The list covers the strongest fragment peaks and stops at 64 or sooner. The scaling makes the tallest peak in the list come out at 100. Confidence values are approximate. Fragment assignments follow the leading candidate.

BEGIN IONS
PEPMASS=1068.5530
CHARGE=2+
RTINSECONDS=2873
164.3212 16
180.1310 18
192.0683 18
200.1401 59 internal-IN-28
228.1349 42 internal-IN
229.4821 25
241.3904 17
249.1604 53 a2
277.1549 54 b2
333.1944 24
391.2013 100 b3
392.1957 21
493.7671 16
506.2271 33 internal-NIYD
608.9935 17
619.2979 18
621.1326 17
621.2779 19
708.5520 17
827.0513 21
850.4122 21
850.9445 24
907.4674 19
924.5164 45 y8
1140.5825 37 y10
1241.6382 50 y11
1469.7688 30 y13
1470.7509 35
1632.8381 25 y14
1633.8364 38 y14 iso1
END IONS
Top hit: YINIYDITSEGPLSFLYK (prob. 0.90)
Modifications: none
Molecular formula: C102H150N20O30
Backbone bonds with an ion: 7 of 17
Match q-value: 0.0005
Residues whose order the peaks leave open: Y1-I2, D6-I7, S9-E10, G11-K18

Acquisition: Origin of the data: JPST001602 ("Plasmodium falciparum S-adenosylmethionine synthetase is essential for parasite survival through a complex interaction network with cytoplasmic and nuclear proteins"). Experimental condition: organism: Plasmodium falciparum; strain: NF54; extract: streptavidin pull-down of biotinylated proteins; method: nanoLC-MS/MS Orbitrap Exploris 480 DDA positive mode. The digest was prepared with trypsin. Frag. method: HCD.